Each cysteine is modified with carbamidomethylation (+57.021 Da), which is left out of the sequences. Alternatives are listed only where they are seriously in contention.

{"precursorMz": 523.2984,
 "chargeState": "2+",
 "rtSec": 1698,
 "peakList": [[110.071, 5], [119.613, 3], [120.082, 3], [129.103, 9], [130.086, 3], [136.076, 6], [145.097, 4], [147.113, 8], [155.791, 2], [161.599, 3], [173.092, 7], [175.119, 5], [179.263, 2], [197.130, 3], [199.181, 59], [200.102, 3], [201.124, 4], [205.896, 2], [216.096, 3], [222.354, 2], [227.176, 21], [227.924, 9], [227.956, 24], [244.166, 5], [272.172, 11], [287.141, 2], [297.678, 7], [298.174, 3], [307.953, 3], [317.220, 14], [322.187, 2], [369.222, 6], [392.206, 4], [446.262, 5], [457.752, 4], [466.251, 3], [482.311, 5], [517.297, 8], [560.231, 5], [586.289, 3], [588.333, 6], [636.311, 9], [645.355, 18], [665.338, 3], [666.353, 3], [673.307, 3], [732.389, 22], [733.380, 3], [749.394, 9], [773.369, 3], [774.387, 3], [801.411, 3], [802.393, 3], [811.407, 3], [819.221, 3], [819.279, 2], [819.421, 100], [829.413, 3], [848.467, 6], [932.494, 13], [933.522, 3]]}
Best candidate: LLSSGAAEGLK
Confidence: firm
Close rivals: none
Elemental formula: C45H80N12O16 | Calculated monoisotopic mass: 1044.5815 Da | Bond coverage: 9 of 10 | Neutral mass: 1044.582 Da
Fragment matches: 129.103 is y1-H2O, 130.086 is y1-NH3, 147.113 is y1, 199.181 is a2, 200.102 is internal GAA, 201.124 is internal LS, 216.096 is internal SGA, 227.176 is b2, 317.220 is y3, 446.262 is y4, 457.752 is y10-H2O²⁺, 517.297 is y5, 588.333 is y6, 645.355 is y7, 732.389 is y8, 801.411 is y9-H2O, 802.393 is y9-NH3, 819.421 is y9, 932.494 is y10

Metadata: Organisms in this study: Mus musculus and Heterocephalus glaber. Experimental condition: extract: in-gel tryptic digest. Protease for the digest: trypsin. Fragment spectra were generated by HCD and measured on Orbitrap Exploris 480.